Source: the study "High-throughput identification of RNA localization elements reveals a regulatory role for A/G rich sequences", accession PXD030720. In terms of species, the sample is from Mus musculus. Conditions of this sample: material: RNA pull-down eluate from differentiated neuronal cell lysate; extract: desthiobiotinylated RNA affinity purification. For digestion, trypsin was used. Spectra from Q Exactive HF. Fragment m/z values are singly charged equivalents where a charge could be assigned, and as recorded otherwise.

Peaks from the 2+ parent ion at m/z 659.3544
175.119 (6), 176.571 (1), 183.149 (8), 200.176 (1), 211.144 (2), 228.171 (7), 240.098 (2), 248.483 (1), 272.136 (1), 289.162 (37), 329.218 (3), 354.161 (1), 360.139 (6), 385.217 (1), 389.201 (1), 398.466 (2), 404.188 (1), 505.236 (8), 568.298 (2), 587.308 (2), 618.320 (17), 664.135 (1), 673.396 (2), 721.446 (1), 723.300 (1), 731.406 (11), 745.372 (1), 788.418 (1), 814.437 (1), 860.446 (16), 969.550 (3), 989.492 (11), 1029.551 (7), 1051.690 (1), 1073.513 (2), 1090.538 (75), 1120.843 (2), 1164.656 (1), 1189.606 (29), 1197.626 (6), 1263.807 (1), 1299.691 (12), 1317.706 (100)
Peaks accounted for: {"y1 +R": 175.119, "y2 +N": 289.162, "y3 +D": 404.188, "y4 +T": 505.236, "y5 +L": 618.320, "y6 +L": 731.406, "y7 +E": 860.446, "y8 +E": 989.492, "y9 +T": 1090.538, "y10 +V": 1189.606, "b2 +KV": 228.171, "b3 +T": 329.218, "b5 +EE": 587.308, "b9": 1029.551, "y2-17": 272.136, "y9-17": 1073.513, "b2-17": 211.144, "a2": 200.176, "precursor": 1317.706, "internal-TEE": 360.139}
Putative IDs:
  KVTEELLTDNR, 99%
PTMs: none | Theoretical neutral mass: 1316.6936 Da | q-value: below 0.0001 | Source protein: Signal recognition particle subunit SRP68 (Srp68, Q8BMA6) | Residues: 111-121 | Measured neutral mass: 1316.694 Da